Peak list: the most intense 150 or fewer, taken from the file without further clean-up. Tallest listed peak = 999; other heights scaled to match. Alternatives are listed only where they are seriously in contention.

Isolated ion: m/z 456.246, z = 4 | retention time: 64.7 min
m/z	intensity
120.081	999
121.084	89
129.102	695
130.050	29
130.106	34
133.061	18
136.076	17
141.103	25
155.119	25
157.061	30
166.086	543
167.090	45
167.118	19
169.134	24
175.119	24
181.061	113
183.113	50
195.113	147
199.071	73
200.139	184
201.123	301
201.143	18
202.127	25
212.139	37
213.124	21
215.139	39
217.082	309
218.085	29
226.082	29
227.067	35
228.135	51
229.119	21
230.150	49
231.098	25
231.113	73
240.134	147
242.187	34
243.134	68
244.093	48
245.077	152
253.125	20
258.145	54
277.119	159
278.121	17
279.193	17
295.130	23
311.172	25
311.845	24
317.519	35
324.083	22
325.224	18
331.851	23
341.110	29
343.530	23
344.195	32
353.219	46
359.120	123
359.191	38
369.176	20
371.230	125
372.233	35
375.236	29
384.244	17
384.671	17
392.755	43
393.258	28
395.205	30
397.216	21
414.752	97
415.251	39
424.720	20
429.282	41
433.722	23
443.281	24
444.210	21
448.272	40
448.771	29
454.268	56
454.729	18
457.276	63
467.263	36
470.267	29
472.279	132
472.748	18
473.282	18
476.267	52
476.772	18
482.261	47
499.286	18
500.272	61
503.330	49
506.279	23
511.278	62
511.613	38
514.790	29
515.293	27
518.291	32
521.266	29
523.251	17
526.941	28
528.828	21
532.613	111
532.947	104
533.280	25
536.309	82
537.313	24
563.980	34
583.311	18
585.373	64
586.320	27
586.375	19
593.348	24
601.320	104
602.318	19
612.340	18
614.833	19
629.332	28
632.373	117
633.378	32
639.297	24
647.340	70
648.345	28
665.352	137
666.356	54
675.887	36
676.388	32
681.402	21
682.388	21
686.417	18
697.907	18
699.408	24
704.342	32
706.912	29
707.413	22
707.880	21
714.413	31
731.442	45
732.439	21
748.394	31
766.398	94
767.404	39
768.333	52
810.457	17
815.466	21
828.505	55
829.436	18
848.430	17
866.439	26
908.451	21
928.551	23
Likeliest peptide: DENIKTKNITEKIEF [99%]
Modified residues: none; Calculated monoisotopic mass: 1820.9520 Da; Backbone bonds with an ion: 10 of 14; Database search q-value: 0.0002; Protein match: Eukaryotic translation initiation factor 3 subunit K (LOC113497375, A0A7E5VWI8); Location: 190-204; Species: Trichoplusia ni; Measured neutral mass: 1820.955 Da; Order not shown by the fragments: D1-E2, K5-K7, N8-I9
Marked peaks:
  120.081 immonium F
  121.084 immonium F iso1
  166.086 y(1)
  167.090 y(1) iso1
  217.082 a(2)
  218.085 a(2) iso1
  227.067 b(2)-18
  245.077 b(2)
  277.119 y(2)-18
  278.121 y(2)-18 iso1
  295.130 y(2)
  341.110 b(3)-18
  344.195 internal TKN
  353.219 internal EKI-18
  359.120 b(3)
  359.191 internal TEK
  371.230 internal EKI
  372.233 internal EKI iso1
  457.276 internal NIKT
  472.279 internal ITEK
  473.282 internal ITEK iso1
  500.272 internal EKIE
  536.309 y(4)
  537.313 y(4) iso1
  647.340 y(5)-18
  648.345 y(5)-18 iso1
  665.352 y(5)
  666.356 y(5) iso1
  675.887 y(11)^2
  676.388 y(11)^2 iso1
  707.880 b(12)^2
  748.394 y(6)-18
  766.398 y(6)
  767.404 y(6) iso1
  829.436 b(7)

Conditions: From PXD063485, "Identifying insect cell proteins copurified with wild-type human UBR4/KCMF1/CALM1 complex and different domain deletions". The material is from Trichoplusia ni. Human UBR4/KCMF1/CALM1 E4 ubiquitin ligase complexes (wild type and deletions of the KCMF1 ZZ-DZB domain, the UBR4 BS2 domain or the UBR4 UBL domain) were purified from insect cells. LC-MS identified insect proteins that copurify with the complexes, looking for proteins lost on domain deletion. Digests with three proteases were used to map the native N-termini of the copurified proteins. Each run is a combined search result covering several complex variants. Conditions of this sample: strain: High Five cells; material: purified recombinant human UBR4/KCMF1/CALM1 complex with copurified insect proteins; extract: HisTrap affinity and size-exclusion purification. For digestion, Asp-N was used. Spectra from Orbitrap Exploris 480, fragmentation method HCD.